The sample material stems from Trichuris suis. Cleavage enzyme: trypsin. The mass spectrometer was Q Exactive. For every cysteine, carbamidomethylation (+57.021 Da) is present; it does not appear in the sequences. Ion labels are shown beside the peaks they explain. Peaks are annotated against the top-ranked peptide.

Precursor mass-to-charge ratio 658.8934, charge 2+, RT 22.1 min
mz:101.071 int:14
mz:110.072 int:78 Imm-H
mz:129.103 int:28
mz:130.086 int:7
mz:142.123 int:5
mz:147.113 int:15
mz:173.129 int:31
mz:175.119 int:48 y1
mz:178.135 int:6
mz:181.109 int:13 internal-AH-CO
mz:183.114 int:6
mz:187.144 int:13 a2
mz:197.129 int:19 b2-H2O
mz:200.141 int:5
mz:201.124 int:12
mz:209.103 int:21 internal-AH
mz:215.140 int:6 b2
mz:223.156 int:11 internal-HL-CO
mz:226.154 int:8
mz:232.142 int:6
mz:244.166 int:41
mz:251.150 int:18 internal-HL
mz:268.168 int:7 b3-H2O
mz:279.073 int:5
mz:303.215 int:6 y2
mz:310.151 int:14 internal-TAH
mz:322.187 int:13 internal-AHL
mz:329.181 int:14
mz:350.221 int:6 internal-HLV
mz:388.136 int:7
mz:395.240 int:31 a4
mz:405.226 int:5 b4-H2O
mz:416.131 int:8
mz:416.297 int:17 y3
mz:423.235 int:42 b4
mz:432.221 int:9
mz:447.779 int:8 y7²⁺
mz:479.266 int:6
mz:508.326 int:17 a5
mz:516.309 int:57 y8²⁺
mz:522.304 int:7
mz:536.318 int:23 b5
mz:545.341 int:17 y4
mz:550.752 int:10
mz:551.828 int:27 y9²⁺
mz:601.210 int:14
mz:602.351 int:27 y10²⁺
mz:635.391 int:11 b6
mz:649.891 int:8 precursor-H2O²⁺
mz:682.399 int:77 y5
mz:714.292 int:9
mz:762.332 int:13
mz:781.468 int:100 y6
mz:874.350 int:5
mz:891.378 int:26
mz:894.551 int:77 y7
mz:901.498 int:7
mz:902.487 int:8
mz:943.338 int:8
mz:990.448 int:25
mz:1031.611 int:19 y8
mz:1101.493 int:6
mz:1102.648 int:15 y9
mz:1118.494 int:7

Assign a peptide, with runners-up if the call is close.
ITAHLVHELKR
Confidence: 99%
Probably mixed in: SIQVENTDAEGR (2+), giving b2 201.124, y2 232.142, b3 329.181, y4 432.221, y8 891.378, y9 990.448